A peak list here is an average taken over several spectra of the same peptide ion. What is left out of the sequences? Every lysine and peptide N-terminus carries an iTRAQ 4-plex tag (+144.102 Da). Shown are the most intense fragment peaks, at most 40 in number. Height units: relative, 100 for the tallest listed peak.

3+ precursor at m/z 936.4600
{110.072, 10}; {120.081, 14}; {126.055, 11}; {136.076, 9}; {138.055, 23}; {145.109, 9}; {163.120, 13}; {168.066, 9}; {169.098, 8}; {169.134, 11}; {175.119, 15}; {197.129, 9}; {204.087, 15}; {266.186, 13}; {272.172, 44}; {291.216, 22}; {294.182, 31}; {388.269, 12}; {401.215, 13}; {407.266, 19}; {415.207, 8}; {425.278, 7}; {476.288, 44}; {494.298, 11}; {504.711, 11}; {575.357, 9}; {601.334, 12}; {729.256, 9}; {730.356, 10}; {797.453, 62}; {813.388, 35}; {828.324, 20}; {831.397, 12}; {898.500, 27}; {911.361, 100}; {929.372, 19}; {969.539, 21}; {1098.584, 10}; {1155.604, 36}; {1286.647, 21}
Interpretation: SNS[Phospho]SEVTPPVLSVMGEATPVSIEPR
Posterior probability: 40%
Alternative assignments: SNSS[Phospho]EVTPPVLSVMGEATPVSIEPR (30%); S[Phospho]NSSEVTPPVLSVMGEATPVSIEPR (25%)
Annotation (top candidate): 911.361 [b7-H2O], 797.453 [y7], 272.172 [y2], 1155.604 [y11], 294.182 [internal PPV], 898.500 [y8], 969.539 [y9], 1286.647 [y12], 828.324 [b6], 407.266 [internal PPVL], 929.372 [b7], 175.119 [y1], 401.215 [y3], 601.334 [y5], 831.397 [b7-H3PO4], 169.134 [internal PV-CO], 494.298 [internal PPVLS], 1098.584 [y10], 730.356 [b6-H3PO4], 729.256 [b5], 145.109 [intact tag], 197.129 [internal PV], 415.207 [b3-H3PO4]

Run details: This sample is of Mus musculus origin. How were the ions fragmented? By HCD.